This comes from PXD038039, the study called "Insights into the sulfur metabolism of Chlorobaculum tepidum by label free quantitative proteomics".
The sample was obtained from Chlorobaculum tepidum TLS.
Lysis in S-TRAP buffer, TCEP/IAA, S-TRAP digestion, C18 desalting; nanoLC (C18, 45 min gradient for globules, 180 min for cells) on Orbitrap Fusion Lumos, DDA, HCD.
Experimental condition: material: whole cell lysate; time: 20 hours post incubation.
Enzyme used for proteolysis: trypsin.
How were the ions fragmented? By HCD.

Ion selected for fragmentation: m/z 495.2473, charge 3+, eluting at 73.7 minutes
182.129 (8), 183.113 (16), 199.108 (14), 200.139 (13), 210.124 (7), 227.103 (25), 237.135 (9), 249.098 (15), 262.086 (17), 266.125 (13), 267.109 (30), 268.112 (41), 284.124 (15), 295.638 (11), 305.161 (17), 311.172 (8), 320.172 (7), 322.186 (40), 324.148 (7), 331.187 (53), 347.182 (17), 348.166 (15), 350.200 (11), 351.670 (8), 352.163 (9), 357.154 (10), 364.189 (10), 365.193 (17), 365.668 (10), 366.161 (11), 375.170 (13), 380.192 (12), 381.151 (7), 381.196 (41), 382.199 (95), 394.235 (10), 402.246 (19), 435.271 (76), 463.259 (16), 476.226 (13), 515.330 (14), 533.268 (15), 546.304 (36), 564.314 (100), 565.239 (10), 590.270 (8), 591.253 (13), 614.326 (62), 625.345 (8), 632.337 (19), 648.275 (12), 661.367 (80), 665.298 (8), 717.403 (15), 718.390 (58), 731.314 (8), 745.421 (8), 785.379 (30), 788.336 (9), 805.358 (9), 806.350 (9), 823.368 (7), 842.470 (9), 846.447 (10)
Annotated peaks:
  322.186 y_2 +FR
  435.271 y_3 +I
  564.314 y_4 +E
  661.367 y_5 +P
  331.187 y_5++
  718.390 y_6 +G
  365.193 b_3 +QVH
  665.298 b_6 +QDG
  823.368 b_8 +TG
  305.161 y_2-NH3
  546.304 y_4-H2O
  210.124 b_2-H2O
  347.182 b_3-H2O
  348.166 b_3-NH3
  476.226 b_4-NH3
  590.270 b_5-H2O
  591.253 b_5-NH3
  295.638 b_5-H2O++
  648.275 b_6-NH3
  324.148 b_6-H2O++
  805.358 b_8-H2O
  806.350 b_8-NH3
  200.139 a_2
  199.108 internal PE-CO
  227.103 internal PE
  237.135 internal VH
  266.125 internal HQ
  284.124 internal GPE
  381.151 internal HQD
Rank 1: QVHQDGTGPEIFR 98%
Calculated mass: 1482.7215 Da; Intensity explained: 53%; Bonds covered: 7 of 12; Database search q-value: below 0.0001; Protein: Cysteine synthase/cystathionine beta-synthase family protein (CT1921, Q8KB68)